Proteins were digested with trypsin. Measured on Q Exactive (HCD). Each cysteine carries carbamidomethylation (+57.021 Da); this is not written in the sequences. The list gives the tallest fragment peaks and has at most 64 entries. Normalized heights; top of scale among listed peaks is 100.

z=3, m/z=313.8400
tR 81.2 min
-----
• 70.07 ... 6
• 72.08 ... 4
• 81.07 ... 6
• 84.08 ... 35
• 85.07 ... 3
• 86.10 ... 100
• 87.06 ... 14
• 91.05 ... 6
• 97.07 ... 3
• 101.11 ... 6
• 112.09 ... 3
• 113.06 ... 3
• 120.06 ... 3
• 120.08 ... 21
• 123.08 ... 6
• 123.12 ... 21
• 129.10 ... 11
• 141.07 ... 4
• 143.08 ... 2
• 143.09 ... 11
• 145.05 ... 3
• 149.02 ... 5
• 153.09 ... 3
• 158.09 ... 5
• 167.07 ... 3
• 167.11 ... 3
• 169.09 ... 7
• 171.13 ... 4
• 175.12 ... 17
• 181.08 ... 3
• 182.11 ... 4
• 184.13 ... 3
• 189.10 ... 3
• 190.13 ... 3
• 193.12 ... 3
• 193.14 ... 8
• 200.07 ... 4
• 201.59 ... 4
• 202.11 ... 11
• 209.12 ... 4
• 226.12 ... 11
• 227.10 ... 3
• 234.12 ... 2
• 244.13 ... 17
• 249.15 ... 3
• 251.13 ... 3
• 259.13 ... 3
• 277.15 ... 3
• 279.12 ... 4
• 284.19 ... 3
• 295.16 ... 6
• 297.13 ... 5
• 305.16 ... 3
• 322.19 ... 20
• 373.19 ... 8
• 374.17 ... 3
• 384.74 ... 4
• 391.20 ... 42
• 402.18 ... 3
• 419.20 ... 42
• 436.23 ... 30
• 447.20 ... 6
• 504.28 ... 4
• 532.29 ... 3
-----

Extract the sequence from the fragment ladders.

Given a precursor m/z of 313.8400 and a charge of 3+, the neutral mass equals 938.498 Da.

The y ladder begins at 19.018 (water plus a proton) and is read from the C-terminus:
y1 175.12: +156.10 = R
y2 322.19: +147.07 = F
y3 436.23: +114.04 = N
MH+ minus the last y ion: 503.28 = unidentified residues

Start at 1.007 (a proton) and follow the b series from the N-terminus:
b2 244.13: +243.12 = a gap (could be D + K, or R + S, in either order)
b3 391.20: +147.07 = F
b4 504.28: +113.08 = L/I
Spacing between the final b ion and MH+ minus water: 417.21 = unidentified residues

What the steps support is {243.12}FLNFR; they leave the rest open. L stands for leucine or isoleucine, which have the same mass.

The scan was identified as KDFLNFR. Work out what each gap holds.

The gap of 243.12 is KD, calculated 243.122.
Calculated mass 938.497 Da; observed 938.498 Da.

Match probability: 99%
Fragment matches: {"175.12": "y1", "322.19": "y2", "436.23": "y3", "244.13": "b2", "391.20": "b3", "504.28": "b4", "158.09": "y1-NH3", "305.16": "y2-NH3", "419.20": "y3-NH3", "532.29": "y4-NH3", "226.12": "b2-H2O", "227.10": "b2-NH3", "373.19": "b3-H2O", "374.17": "b3-NH3", "101.11": "a1", "84.08": "imm(K-NH3)", "86.10": "imm(L/I)", "87.06": "imm(N)", "112.09": "imm(R-NH3)", "120.08": "imm(F)"}